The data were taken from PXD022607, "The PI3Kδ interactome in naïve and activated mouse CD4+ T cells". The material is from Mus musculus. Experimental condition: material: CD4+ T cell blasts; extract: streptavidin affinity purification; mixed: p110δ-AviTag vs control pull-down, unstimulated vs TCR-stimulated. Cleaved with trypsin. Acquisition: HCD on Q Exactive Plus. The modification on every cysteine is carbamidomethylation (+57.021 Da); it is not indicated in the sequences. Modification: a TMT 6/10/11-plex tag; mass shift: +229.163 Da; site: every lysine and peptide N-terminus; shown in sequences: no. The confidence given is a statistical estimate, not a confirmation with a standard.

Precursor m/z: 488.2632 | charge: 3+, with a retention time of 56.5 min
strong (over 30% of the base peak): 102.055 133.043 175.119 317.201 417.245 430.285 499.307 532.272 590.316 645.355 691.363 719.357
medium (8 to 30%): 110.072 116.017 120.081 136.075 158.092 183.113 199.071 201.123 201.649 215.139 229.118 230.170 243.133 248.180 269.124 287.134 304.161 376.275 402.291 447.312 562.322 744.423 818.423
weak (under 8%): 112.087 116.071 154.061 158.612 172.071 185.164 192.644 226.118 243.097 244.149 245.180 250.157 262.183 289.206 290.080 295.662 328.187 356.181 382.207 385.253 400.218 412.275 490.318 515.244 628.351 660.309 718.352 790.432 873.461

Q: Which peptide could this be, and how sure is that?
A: SICEVLDLER
Match confidence: 0.99
Close rivals: n/a

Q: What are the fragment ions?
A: 175.119: y1, 304.161: y2, 417.245: y3, 532.272: y4, 645.355: y5, 744.423: y6, 873.461: y7, 317.201: b1, 430.285: b2, 590.316: b3, 719.357: b4, 818.423: b5, 158.092: y1-NH3, 287.134: y2-NH3, 400.218: y3-NH3, 515.244: y4-NH3, 412.275: b2-H2O, 289.206: a1, 402.291: a2, 562.322: a3, 691.363: a4, 790.432: a5, 201.123: internal EV-CO, 215.139: internal LE-CO, 229.118: internal EV, 243.133: internal LE, 290.080: internal CE, 328.187: internal VLD, 102.055: immonium E, 112.087: immonium R-NH3, 133.043: immonium C(cam), 230.170: intact tag

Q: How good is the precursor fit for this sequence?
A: The theoretical m/z is 488.2639, which gives an error of -1.5 ppm.

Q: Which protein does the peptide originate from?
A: Protein DEK (Dek, Q7TNV0), residues 163 to 172.

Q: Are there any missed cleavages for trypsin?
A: None were missed.